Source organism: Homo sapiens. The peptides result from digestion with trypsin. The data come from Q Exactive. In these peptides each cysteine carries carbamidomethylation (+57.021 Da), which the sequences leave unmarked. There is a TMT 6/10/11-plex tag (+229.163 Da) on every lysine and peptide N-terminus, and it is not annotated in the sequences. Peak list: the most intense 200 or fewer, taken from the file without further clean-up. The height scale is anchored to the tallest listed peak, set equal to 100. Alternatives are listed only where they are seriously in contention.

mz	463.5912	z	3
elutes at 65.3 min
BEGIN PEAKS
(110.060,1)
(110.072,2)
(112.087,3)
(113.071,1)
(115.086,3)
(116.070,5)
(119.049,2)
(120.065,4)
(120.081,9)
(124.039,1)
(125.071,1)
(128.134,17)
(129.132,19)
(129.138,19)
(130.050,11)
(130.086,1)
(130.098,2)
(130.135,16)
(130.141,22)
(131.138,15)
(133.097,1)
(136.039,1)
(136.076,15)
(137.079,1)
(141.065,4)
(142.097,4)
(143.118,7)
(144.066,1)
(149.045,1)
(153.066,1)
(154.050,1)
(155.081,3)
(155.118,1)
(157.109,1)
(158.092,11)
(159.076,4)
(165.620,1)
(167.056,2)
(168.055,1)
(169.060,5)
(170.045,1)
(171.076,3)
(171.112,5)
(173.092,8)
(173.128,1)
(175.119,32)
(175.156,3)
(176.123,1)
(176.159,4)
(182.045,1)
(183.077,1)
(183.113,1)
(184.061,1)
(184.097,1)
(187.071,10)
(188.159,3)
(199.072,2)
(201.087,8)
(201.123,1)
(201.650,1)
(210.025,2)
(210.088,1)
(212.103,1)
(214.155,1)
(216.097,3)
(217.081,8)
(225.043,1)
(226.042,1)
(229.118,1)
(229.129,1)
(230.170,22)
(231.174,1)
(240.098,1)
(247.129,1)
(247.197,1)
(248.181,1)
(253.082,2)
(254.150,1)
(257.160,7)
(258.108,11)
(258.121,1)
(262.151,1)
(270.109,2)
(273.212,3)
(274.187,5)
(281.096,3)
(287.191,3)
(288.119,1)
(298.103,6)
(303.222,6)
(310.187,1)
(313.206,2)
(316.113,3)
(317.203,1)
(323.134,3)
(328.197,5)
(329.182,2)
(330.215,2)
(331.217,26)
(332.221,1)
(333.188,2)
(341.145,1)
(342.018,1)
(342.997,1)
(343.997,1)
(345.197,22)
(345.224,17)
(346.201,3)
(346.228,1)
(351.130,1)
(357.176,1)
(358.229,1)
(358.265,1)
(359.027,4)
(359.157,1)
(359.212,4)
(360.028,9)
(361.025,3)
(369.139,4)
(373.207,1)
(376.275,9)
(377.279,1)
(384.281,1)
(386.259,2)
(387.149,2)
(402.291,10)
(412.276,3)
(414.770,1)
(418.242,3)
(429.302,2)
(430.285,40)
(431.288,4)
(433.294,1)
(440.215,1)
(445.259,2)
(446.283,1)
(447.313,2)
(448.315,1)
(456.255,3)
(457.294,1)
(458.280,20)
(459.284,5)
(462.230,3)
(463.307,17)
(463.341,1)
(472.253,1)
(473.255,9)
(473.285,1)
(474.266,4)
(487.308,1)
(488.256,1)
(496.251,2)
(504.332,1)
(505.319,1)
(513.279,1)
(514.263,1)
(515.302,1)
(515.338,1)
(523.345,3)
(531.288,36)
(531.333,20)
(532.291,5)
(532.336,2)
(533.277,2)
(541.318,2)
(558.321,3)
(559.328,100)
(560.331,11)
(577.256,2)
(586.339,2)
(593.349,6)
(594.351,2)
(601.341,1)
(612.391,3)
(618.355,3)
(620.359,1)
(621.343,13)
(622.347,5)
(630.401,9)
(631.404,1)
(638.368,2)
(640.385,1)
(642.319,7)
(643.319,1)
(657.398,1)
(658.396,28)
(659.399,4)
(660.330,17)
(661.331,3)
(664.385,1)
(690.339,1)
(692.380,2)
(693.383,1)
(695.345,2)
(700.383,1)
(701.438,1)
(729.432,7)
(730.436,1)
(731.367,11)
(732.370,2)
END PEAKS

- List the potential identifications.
  TVEVAEGEAVR (99%)

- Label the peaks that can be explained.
  175.12 y1 | 274.19 y2 | 345.22 y3 | 474.27 y4 | 531.29 y5 | 660.33 y6 | 731.37 y7 | 331.22 b1 | 430.29 b2 | 559.33 b3 | 658.40 b4 | 729.43 b5 | 157.11 y1-H2O | 158.09 y1-NH3 | 257.16 y2-NH3 | 328.20 y3-NH3 | 456.26 y4-H2O | 513.28 y5-H2O | 514.26 y5-NH3 | 642.32 y6-H2O | 412.28 b2-H2O | 541.32 b3-H2O | 640.39 b4-H2O | 303.22 a1 | 402.29 a2 | 531.33 a3 | 630.40 a4 | 701.44 a5 | 143.12 int. VA-CO | 159.08 int. EG-CO | 169.06 int. EG-H2O | 171.11 int. VA | 173.09 int. AE-CO | 183.08 int. AE-H2O | 187.07 int. EG | 201.09 int. AE | 201.12 int. VE-CO | 229.12 int. VE | 240.10 int. AEG-H2O | 258.11 int. AEG | 298.10 int. EGE-H2O | 316.11 int. EGE | 357.18 int. VAEG | 387.15 int. AEGE | 112.09 immonium R-NH3 | 230.17 cleaved tag | 128.13 reporter ion | 129.13 reporter ion | 129.14 reporter ion | 130.14 reporter ion | 130.14 reporter ion | 131.14 reporter ion | 176.12 y1 13C | 231.17 cleaved tag 13C | 332.22 b1 13C | 346.23 y3 13C | 431.29 b2 13C | 532.29 y5 13C | 532.34 a3 13C | 560.33 b3 13C | 631.40 a4 13C | 643.32 y6-H2O 13C | 659.40 b4 13C | 661.33 y6 13C | 730.44 b5 13C | 732.37 y7 13C

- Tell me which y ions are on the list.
  y1, y2, y3, y4, y5, y6 and y7.

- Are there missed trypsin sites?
  The peptide contains none.